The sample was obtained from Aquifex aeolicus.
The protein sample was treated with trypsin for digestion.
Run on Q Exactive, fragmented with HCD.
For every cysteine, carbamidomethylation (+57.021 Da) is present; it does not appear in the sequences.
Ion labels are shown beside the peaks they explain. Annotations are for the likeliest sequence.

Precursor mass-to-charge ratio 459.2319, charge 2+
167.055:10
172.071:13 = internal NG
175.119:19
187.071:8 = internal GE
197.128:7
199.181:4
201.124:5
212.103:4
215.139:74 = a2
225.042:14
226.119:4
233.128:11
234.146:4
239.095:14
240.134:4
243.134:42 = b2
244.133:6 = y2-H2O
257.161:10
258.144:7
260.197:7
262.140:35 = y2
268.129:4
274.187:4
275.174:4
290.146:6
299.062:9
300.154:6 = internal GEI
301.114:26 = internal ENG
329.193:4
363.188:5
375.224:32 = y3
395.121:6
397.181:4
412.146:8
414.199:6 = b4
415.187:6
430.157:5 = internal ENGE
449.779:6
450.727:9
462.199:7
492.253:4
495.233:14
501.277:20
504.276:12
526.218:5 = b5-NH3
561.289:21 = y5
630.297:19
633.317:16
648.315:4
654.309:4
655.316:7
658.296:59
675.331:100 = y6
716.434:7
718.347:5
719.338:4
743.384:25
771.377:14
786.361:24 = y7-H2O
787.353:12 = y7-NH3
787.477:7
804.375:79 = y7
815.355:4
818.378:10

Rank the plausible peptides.
1. IENGEIDK (firm)

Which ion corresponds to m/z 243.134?
m/z 243.134 is assigned as b2, that is, the first 2 residues (IE), charge 1+.

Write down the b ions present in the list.
b2 and b4.

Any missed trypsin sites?
Missed sites: 0.

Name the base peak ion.
Ion: y6. m/z: 675.331. Corresponds to the last 6 residues (NGEIDK), charge 1+.